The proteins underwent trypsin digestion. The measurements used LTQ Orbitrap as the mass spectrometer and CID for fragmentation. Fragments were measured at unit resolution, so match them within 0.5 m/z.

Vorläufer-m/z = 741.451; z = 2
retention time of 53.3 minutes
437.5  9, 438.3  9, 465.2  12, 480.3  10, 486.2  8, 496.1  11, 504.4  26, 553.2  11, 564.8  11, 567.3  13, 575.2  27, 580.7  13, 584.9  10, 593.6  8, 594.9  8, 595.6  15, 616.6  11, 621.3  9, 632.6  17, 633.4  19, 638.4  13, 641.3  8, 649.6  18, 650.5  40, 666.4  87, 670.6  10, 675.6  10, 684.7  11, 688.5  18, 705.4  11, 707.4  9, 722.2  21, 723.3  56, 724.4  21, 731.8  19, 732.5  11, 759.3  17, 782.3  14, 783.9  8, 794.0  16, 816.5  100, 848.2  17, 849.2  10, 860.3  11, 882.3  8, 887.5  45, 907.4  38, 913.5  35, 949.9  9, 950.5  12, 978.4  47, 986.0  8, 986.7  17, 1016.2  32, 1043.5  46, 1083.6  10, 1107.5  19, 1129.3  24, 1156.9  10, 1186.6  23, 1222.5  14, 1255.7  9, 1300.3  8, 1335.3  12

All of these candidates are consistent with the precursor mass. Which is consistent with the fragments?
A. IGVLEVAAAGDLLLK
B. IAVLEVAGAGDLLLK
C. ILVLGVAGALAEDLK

Answer: C
Totals of matched b and y ions: 4 for A, 5 for B and 21 for C.

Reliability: 99%
Marked peaks:
y4-H2O 486.2
b5 496.1
y4 504.4
a6 567.3
y5 575.2
b6 595.6
b7 666.4
y6 688.5
b8-H2O 705.4
b8 723.3
b8 13C 724.4
prec-H2O++ 732.5
y7 759.3
y8 816.5
y9 887.5
b10 907.4
b11 978.4
y10 986.7
y11 1043.5
b12 1107.5
b13 1222.5
y13 1255.7